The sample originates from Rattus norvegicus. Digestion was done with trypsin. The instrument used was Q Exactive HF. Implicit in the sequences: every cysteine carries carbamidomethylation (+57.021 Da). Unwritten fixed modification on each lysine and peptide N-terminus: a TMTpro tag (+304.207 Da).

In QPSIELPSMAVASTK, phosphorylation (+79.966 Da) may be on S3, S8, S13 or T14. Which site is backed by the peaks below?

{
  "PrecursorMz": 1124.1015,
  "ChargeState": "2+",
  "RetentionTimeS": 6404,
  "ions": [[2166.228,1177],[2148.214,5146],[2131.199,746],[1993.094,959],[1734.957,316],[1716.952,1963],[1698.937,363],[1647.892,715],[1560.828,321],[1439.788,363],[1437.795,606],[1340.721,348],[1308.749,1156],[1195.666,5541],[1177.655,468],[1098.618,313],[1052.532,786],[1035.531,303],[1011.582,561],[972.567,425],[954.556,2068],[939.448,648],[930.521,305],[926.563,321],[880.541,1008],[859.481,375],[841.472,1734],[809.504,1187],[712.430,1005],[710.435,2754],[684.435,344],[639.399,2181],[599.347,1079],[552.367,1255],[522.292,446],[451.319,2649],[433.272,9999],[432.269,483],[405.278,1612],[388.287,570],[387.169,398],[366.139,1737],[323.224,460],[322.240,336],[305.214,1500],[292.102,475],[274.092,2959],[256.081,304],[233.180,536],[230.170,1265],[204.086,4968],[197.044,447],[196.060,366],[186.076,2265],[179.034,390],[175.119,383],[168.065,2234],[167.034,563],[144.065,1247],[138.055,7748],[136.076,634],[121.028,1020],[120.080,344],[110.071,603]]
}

The modification is placed on S3, which gives QPS[Phospho]IELPSMAVASTK. Localization to S3 is in line with b6 at 1052.532, y9 at 1195.666 and y10 at 1308.749; localization to S8 is not. The observation of y3 at 639.399, y4 at 710.435 and y9 at 1195.666 is consistent with S3 and inconsistent with S13. Judged by y3 at 639.399, y4 at 710.435 and y9 at 1195.666, the fit is to S3 and not to T14.

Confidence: 99%
Identified fragments:
433.27: b1
1195.67: y9
710.44: y4
451.32: y1
639.40: y3
954.56: b6-H3PO4
1716.95: y14-H3PO4
841.47: b5-H3PO4
405.28: a1
305.21: intact tag
552.37: y2
809.50: y5
1308.75: y10
599.35: b3-H3PO4
880.54: y6
712.43: b4-H3PO4
1052.53: b6
939.45: b5
1437.80: y11
1011.58: y7
1177.66: y9-H2O
387.17: internal PSMA
1439.79: b11-H3PO4
1340.72: b10-H3PO4
1098.62: y8